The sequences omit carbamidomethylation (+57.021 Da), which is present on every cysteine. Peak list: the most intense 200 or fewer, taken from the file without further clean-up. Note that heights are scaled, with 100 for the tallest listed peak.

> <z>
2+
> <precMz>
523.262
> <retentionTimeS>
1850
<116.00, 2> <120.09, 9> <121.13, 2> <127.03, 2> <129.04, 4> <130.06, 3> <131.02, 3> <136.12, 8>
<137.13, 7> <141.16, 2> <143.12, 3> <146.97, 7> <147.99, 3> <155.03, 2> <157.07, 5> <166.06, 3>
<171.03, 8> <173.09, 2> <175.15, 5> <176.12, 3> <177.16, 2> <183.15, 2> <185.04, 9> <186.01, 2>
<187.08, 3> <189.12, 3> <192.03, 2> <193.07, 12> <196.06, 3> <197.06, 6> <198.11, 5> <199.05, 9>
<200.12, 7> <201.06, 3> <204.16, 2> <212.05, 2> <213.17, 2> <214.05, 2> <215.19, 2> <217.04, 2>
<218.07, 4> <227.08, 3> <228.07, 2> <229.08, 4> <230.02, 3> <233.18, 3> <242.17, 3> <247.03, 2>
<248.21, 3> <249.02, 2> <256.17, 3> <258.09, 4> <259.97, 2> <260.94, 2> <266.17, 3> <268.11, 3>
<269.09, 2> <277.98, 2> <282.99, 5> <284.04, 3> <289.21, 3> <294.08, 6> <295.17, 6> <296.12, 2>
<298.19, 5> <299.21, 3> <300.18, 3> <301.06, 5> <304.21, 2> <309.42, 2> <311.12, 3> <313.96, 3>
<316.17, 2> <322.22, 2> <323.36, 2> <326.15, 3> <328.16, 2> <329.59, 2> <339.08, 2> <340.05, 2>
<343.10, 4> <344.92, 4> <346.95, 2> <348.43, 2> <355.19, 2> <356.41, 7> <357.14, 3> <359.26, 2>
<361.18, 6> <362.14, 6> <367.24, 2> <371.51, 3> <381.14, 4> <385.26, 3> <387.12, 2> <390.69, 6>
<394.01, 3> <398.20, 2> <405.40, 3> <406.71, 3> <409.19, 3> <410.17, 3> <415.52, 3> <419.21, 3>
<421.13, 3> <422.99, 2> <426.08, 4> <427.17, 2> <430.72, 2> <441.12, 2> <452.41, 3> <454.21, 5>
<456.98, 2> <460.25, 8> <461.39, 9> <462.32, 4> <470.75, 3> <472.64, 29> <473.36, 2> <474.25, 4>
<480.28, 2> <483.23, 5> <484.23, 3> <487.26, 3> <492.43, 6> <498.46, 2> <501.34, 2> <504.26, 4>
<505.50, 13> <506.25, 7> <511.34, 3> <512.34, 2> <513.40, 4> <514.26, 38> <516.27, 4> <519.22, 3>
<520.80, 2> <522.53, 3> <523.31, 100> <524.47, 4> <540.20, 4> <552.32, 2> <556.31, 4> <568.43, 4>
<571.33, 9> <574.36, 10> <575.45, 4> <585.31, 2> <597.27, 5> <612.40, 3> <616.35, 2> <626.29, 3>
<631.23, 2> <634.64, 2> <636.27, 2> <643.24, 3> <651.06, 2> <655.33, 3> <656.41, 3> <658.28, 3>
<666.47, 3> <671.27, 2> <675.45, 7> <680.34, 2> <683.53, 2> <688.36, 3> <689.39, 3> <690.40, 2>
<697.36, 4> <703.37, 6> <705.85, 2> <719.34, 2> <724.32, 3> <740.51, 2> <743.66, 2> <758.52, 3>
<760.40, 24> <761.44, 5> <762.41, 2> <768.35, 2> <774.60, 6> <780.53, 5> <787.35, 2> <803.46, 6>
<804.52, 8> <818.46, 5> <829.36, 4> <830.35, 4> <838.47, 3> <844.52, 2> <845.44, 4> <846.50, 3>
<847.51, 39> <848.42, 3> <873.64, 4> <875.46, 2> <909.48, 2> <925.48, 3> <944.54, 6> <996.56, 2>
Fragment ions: y1 +R[+10.0083] at 185.04, y4 +FLE at 574.36, y5 +E at 703.37, y6 +G at 760.40, y7 +S at 847.51, y8 +P at 944.54, y8²⁺ at 472.64, b2 +TP at 199.05, b4 +SG at 343.10, b3-H2O at 268.11, b5-H2O at 454.21, a2 at 171.03, a3 at 258.09, prec-H2O²⁺ at 514.26, F immonium at 120.09, y4 iso1 at 575.45, y6 iso1 at 761.44, y7 iso1 at 848.42
Shortlist:
  TPSGEFLER[+10.0083] (prob. 99%)
PTMs: a heavy SILAC label on R9
Formula: C39[13C]6H70N8[15N]4O16
Monoisotopic mass: 1044.5115 Da
Intensity explained: 23%
Bond coverage: 6 of 8
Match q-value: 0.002
Protein match: FAS-associated factor 1 (FAF1, Q9UNN5)
Location: 580-588
Species: Homo sapiens
Observed mass: 1044.509 Da

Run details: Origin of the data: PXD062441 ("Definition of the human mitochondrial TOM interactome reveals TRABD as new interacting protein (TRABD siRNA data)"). Sample source (organism): Homo sapiens. Sample conditions: strain: HEK293 Flp-In T-REx; material: whole cell lysate; medium: SILAC DMEM high glucose with 10% dialyzed FBS; time: 72 h after siRNA transfection; silac mix: TRABD siRNA versus non-targeting siRNA. Protein cleavage by trypsin. Fragment spectra were generated by HCD and measured on Orbitrap Ascend. Fragment tolerance: 0.5 m/z.